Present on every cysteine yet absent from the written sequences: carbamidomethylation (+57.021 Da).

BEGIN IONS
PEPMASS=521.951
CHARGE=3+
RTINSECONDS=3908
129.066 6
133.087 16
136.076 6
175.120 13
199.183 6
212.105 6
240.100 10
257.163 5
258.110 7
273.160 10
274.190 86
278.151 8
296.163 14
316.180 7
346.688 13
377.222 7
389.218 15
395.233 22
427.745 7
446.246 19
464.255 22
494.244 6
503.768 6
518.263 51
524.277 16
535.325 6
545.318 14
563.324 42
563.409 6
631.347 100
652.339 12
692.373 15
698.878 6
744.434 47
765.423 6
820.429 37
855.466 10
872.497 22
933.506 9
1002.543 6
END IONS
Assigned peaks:
175.12	y1
274.19	y2
389.22	y3
518.26	y4
631.35	y5
316.18	y5++
744.43	y6
872.50	y7
464.26	b5
563.32	b6
692.37	b7
820.43	b8
933.51	b9
257.16	y2-NH3
855.47	y7-NH3
427.75	y7-H2O++
446.25	b5-H2O
545.32	b6-H2O
240.10	internal EQ-H2O
258.11	internal EQ
278.15	internal PPT-H2O
296.16	internal PPT
395.23	internal PPTV
524.28	internal PPTVE
652.34	internal PPTVEQ
Best hit: PAPPTVEQILEDVR, confident, 99%
Modified residues: none
Formula: C69H114N18O23
Matched intensity: 85%
Backbone bonds with an ion: 9 of 13
Residues the ladder does not order: P1-T5

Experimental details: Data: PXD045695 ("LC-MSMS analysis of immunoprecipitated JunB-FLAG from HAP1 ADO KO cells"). In terms of species, the sample is from Homo sapiens. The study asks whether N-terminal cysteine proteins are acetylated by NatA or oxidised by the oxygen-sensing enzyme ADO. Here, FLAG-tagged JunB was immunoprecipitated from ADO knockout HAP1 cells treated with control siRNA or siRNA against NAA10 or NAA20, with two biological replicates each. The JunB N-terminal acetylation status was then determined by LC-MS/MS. Experimental condition: strain: HAP1; material: cells; genotype: ADO knockout, transfected with JUNB-FLAG plasmid; health: chronic myelogenous leukemia derived cell line; treatment: non-targeting control siRNA; dose: 25 nM siRNA; medium: IMDM; extract: JUNB-FLAG immunoprecipitation (Flag-Trap), Arg-C digest. Tandem mass spectra were obtained on Orbitrap Eclipse by means of HCD fragmentation.